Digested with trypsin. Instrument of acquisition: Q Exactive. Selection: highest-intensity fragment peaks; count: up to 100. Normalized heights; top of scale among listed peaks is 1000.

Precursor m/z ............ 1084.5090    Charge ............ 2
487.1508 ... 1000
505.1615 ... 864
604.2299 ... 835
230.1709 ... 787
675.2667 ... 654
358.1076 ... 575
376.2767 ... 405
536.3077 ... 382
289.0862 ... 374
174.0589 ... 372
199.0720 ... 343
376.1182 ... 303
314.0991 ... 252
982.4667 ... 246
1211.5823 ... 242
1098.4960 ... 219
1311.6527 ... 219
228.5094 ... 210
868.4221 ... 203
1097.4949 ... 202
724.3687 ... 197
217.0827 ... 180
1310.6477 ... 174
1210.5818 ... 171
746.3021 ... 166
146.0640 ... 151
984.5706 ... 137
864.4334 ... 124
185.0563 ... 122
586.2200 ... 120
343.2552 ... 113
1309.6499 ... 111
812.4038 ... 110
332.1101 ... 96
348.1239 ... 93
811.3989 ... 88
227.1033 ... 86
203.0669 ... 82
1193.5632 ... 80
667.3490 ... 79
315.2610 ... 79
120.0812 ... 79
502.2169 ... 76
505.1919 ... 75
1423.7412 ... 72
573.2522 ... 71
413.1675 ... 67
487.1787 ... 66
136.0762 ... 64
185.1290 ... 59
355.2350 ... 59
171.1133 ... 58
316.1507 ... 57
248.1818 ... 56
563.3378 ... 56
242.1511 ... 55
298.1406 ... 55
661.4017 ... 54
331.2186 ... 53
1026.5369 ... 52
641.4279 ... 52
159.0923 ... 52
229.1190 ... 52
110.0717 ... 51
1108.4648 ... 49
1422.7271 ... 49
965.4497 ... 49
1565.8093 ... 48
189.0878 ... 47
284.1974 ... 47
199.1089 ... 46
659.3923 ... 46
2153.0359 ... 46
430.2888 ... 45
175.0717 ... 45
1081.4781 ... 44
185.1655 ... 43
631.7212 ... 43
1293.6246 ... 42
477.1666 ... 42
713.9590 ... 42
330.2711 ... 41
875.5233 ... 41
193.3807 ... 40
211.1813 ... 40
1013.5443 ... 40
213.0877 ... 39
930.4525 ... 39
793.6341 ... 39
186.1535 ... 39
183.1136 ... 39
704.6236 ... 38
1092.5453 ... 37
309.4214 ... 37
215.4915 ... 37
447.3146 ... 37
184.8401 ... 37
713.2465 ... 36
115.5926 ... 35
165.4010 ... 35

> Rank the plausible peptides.
(+42.01)-MDSEVAALVIDNGSGMC(+57.02)K(+229.16)
P(correct): 0.99
Also possible: none

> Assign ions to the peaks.
a1+: 146.06
internal VA: 171.11
b1+: 174.06
internal DS-CO: 175.07
internal DS-H2O: 185.06
internal AL: 185.13
internal SE-CO: 189.09
internal SE-H2O: 199.07
internal DS: 203.07
internal SE: 217.08
internal EV: 229.12
intact tag: 230.17
internal VAA: 242.15
internal ALV: 284.20
b2+: 289.09
internal SEV-H2O: 298.14
internal DSE-H2O: 314.10
internal SEV: 316.15
internal DSE: 332.11
a3+: 348.12
internal VAAL: 355.24
b3-H2O+: 358.11
b3+: 376.12
y1+: 376.28
a4+: 477.17
b4-H2O+: 487.15
b4+: 505.16
y2+: 536.31
b5-H2O+: 586.22
b5+: 604.23
y3+: 667.35
b6+: 675.27
y4+: 724.37
b7+: 746.30
y5+: 811.40
y6+: 868.42
y7-NH3+: 965.45
y7+: 982.47
y8+: 1097.49
y8+ M+1: 1098.50
y9+: 1210.58
y9+ M+1: 1211.58
y10+: 1309.65
y10+ M+1: 1310.65
y10+ M+2: 1311.65
y11+: 1422.73
y11+ M+1: 1423.74